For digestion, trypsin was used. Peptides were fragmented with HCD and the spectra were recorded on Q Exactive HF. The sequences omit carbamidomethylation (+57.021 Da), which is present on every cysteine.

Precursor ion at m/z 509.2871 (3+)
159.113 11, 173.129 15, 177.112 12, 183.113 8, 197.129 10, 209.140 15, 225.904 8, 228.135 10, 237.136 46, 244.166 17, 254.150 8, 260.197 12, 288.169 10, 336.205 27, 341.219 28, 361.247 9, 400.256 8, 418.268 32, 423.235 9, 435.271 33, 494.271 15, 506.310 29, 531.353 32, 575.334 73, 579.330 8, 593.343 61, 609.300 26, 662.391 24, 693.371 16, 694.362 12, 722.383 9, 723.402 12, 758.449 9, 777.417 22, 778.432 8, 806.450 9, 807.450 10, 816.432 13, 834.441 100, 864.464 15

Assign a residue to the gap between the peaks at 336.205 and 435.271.
Taking the difference yields 99.066, in agreement with valine (V), residue mass 99.068.

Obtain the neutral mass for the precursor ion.
It is 1524.839 Da, since (m/z − 1.00728) × 3 gives that value.

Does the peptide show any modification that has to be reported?
Nope.

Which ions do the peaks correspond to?
y2: 260.20
y3: 361.25
y4: 418.27
y5: 531.35
y6: 662.39
y7: 777.42
y8: 834.44
b2: 237.14
b3: 336.21
b4: 435.27
b5: 506.31
b6: 593.34
b9: 864.46
y4-H2O: 400.26
y8-H2O: 816.43
b6-H2O: 575.33
b6-H2O 2+: 288.17
a2: 209.14

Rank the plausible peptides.
HVVVASVGDMLGTLK
Estimated probability: 99%

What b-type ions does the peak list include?
b2, b3, b4, b5, b6 and b9.

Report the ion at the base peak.
The peak at m/z 834.441 is assigned to y8, which represents the last 8 residues (GDMLGTLK), charge 1+.